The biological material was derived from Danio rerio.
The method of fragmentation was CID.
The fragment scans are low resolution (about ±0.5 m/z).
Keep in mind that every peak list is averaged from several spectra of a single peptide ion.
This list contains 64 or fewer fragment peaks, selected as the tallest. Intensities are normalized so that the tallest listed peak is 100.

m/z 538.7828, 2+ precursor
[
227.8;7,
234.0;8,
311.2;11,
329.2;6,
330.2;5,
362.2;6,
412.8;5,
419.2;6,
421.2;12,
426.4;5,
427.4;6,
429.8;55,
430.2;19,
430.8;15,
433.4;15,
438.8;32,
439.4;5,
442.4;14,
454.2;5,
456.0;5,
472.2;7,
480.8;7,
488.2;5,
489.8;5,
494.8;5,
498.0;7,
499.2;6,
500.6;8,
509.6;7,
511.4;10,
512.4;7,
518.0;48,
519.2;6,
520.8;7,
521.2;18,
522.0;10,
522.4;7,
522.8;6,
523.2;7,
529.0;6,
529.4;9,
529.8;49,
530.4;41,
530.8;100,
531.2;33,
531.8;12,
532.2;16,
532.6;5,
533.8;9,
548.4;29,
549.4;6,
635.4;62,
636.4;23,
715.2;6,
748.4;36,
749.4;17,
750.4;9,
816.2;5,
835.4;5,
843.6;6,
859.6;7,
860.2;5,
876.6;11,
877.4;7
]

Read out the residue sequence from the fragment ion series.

Converting the precursor at m/z 538.7828 (2+) to neutral mass gives 1075.551 Da.

y series, C-terminal residue first, counted from water plus a proton (19.018):
y ion 362.2: +343.2 = an open gap
y ion 433.4: +71.2 = A
y ion 548.4: +115.0 = D
y ion 635.4: +87.0 = S
y ion 748.4: +113.0 = L/I
y ion 876.6: +128.2 = K/Q
End of the y ladder to MH+: 200.0 = a gap consistent with A + E, or C + P, or L/I + S, or T + V

b ladder, starting at 1.007 for a proton, read from the N-terminus:
b ion 329.2: +328.2 = an open gap
b ion 442.4: +113.2 = L/I
b ion 529.4: +87.0 = S
b ion 843.6: +314.2 = a gap consistent with K/Q + W
MH+ - H2O - last b ion: 214.9 = a gap consistent with K/Q + S, or N + T

From b 843.6, y 362.2 and the neutral mass: 128.2 = K/Q

The steps fix [gap 200.0](K/Q)LSDA(K/Q)[gap 214.9], where a mass stands for residues that they leave open. Read L as L or I.

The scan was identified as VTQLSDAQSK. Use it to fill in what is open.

200.0 = VT (calculated 200.116)
214.9 = SK (calculated 215.127)
The whole peptide comes to 1075.551 Da, against 1075.551 measured.

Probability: 99%
Peak labels: {"635.4": "y6", "529.8": "prec-H2O²⁺", "748.4": "y7", "438.8": "y8²⁺", "548.4": "y5", "636.4": "y6+i", "749.4": "y7+i", "433.4": "y4", "442.4": "b4", "311.2": "b3-H2O", "876.6": "y8", "511.4": "b5-H2O", "529.4": "b5", "877.4": "y8+i", "859.6": "y8-NH3", "362.2": "y3", "549.4": "y5+i", "329.2": "b3", "843.6": "b8"}